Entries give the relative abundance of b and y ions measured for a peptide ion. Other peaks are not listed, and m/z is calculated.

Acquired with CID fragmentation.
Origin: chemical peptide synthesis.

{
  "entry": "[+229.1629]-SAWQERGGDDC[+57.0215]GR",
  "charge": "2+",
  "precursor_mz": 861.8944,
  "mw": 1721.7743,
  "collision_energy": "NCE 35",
  "MZ": [317.202, 388.239, 392.171, 494.264, 507.198, 574.319, 575.239, 608.799, 622.225, 666.312, 668.278, 679.246, 702.377, 703.797, 736.268, 746.328, 774.839, 831.420, 892.369, 987.521, 1101.564, 1216.591, 1331.618, 1335.549, 1548.670],
  "height": [4, 5, 100, 1, 66, 6, 4, 19, 1, 38, 3, 3, 8, 6, 22, 3, 13, 49, 8, 13, 3, 88, 91, 1, 4],
  "label": ["b1", "b2", "y3", "b6²⁺", "y4", "b3", "y10²⁺", "b9²⁺", "y5", "b10²⁺", "y11²⁺", "y6", "b4", "y12²⁺", "y7", "b11²⁺", "b12²⁺", "b5", "y8", "b6", "b8", "b9", "b10", "y11", "b12"]
}

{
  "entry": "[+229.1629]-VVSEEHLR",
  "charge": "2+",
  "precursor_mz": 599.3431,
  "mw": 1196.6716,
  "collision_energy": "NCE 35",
  "MZ": [175.119, 288.203, 329.239, 385.693, 425.262, 428.307, 435.227, 455.745, 512.287, 515.339, 554.305, 644.382, 683.347, 770.379, 773.424, 869.448, 910.483, 1023.567],
  "height": [15, 7, 43, 2, 61, 23, 3, 74, 29, 9, 59, 56, 6, 31, 100, 76, 46, 37],
  "label": ["y1", "y2", "b1", "y6²⁺", "y3", "b2", "y7²⁺", "b6²⁺", "b7²⁺", "b3", "y4", "b4", "y5", "y6", "b5", "y7", "b6", "b7"]
}

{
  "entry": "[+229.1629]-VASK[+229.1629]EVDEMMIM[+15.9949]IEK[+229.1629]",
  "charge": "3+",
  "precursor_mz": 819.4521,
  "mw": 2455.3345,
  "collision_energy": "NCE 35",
  "MZ": [376.276, 487.308, 505.318, 536.842, 594.355, 618.402, 658.877, 724.397, 765.438, 789.917, 846.459, 878.522, 919.977, 976.519, 1009.562, 1041.040, 1064.559, 1140.603, 1269.645],
  "height": [25, 15, 30, 10, 100, 30, 35, 70, 25, 95, 75, 15, 45, 20, 15, 15, 10, 5, 10],
  "label": ["y1", "b3", "y2", "b6²⁺", "b7²⁺", "y3", "b8²⁺", "b9²⁺", "y4", "b10²⁺", "b11²⁺", "y5", "b12²⁺", "b13²⁺", "y6", "b14²⁺", "y14²⁺", "y7", "y8"]
}

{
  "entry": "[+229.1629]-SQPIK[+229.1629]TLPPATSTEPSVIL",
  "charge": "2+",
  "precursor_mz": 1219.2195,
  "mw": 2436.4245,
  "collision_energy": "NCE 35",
  "MZ": [445.261, 528.339, 655.398, 657.382, 710.950, 746.469, 758.429, 796.992, 840.508, 845.461, 891.032, 892.024, 946.509, 948.566, 955.554, 997.093, 1004.080, 1012.656, 1017.546, 1047.596, 1061.122, 1097.130, 1113.703, 1114.599, 1153.672, 1226.787, 1323.840, 1324.736, 1491.930, 1592.978, 1680.010, 1781.057, 1783.041, 1910.100, 1993.178],
  "height": [4, 8, 6, 2, 1, 8, 2, 15, 8, 4, 18, 5, 24, 5, 100, 2, 9, 25, 7, 34, 4, 54, 39, 18, 66, 68, 7, 7, 10, 8, 4, 4, 3, 22, 3],
  "label": ["b2", "y5", "b4", "y6", "b9²⁺", "b10²⁺", "y7", "b11²⁺", "b12²⁺", "y8", "b13²⁺", "y15²⁺", "y9", "y16²⁺", "b14²⁺", "y17²⁺", "b15²⁺", "b5", "y10", "b16²⁺", "y18²⁺", "b17²⁺", "b6", "y11", "b18²⁺", "b7", "b8", "y13", "b10", "b11", "b12", "b13", "y15", "b14", "y17"]
}

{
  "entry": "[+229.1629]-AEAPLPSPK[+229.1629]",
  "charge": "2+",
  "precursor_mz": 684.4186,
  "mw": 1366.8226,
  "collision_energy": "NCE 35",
  "MZ": [301.207, 376.276, 430.250, 473.328, 501.287, 560.361, 598.340, 657.413, 711.424, 770.497, 808.477, 867.550, 895.509, 938.587, 1067.630],
  "height": [12, 6, 74, 85, 71, 5, 20, 100, 55, 6, 1, 91, 25, 28, 7],
  "label": ["b1", "y1", "b2", "y2", "b3", "y3", "b4", "y4", "b5", "y5", "b6", "y6", "b7", "y7", "y8"]
}

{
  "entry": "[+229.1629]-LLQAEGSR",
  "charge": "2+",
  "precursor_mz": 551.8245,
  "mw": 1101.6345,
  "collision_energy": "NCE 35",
  "MZ": [175.119, 262.151, 319.172, 343.254, 448.215, 456.338, 519.252, 584.397, 647.311, 655.434, 760.395, 784.477, 841.498, 928.530],
  "height": [13, 2, 56, 28, 5, 25, 54, 34, 17, 28, 51, 100, 16, 22],
  "label": ["y1", "y2", "y3", "b1", "y4", "b2", "y5", "b3", "y6", "b4", "y7", "b5", "b6", "b7"]
}

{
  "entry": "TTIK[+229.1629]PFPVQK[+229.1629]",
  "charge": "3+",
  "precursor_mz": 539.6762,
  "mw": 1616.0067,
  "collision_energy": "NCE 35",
  "MZ": [203.103, 252.671, 302.205, 337.226, 350.731, 376.276, 385.752, 424.266, 459.287, 472.792, 504.334, 507.813, 557.347, 603.403, 621.376, 651.421, 673.445, 700.456, 707.963, 770.497, 847.524, 917.566, 944.577],
  "height": [3, 3, 1, 23, 98, 38, 10, 6, 49, 93, 75, 15, 42, 15, 17, 16, 59, 100, 8, 2, 3, 29, 26],
  "label": ["b2", "y2²⁺", "y3²⁺", "b4²⁺", "y4²⁺", "y1", "b5²⁺", "y5²⁺", "b6²⁺", "y6²⁺", "y2", "b7²⁺", "b8²⁺", "y3", "b9²⁺", "y7²⁺", "b4", "y4", "y8²⁺", "b5", "y5", "b6", "y6"]
}

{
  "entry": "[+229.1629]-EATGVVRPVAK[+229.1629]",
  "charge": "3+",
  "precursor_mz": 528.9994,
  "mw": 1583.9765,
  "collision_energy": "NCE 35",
  "MZ": [527.850, 613.893, 643.434, 687.387],
  "height": [100, 2, 6, 1],
  "label": ["y8²⁺", "y10²⁺", "y4", "b5"]
}

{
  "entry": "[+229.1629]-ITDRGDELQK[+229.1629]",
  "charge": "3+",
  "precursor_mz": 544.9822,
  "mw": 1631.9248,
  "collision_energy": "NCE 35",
  "MZ": [188.642, 309.213, 343.254, 358.219, 373.734, 376.276, 386.729, 431.248, 444.302, 459.758, 504.334, 508.764, 537.809, 559.329, 565.306, 595.322, 617.418, 629.335, 645.846, 715.430, 746.461, 861.488, 887.478, 918.509],
  "height": [2, 1, 7, 11, 3, 39, 3, 5, 100, 3, 31, 41, 61, 29, 6, 1, 27, 17, 23, 3, 46, 2, 3, 6],
  "label": ["y1²⁺", "y3²⁺", "b1", "b4²⁺", "y4²⁺", "y1", "b5²⁺", "y5²⁺", "b2", "y6²⁺", "y2", "b7²⁺", "y7²⁺", "b3", "b8²⁺", "y8²⁺", "y3", "b9²⁺", "y9²⁺", "b4", "y4", "y5", "b6", "y6"]
}